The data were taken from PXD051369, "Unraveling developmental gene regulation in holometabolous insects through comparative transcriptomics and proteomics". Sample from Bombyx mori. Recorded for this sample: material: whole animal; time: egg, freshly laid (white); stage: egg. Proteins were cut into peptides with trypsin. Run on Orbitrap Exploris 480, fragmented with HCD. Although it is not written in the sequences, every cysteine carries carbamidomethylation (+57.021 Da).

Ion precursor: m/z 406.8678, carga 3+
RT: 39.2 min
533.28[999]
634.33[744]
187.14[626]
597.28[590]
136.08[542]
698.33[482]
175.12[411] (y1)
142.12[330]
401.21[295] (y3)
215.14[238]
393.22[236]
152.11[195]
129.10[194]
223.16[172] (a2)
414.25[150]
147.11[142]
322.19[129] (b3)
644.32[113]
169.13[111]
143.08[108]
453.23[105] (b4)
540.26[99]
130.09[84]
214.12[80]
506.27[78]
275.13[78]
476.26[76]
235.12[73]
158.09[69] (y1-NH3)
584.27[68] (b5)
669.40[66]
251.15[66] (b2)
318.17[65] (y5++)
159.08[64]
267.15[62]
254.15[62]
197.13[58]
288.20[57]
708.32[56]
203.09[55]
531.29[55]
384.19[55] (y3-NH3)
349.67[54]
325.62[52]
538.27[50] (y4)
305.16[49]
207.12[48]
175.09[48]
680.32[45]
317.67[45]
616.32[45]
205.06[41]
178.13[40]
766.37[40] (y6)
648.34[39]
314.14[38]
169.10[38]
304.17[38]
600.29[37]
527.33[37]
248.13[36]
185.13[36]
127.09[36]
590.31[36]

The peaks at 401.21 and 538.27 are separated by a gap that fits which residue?
gap=137.06; residue=histidine (H); residue mass=137.06

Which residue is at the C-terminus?
Arginine [R].

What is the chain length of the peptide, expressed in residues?
Residue count: 10.

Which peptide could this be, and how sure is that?
HIAMMPHPER
Confidence in the match: 99%
Other candidates: none in contention

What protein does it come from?
Phosphoribosylformylglycinamidine synthase (A0A8R1WNH8), residues 1290 to 1299.

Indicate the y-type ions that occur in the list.
y1, y3, y4, y5 and y6.

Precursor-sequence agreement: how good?
With a calculated m/z of 406.8672, the error comes to +1.5 ppm.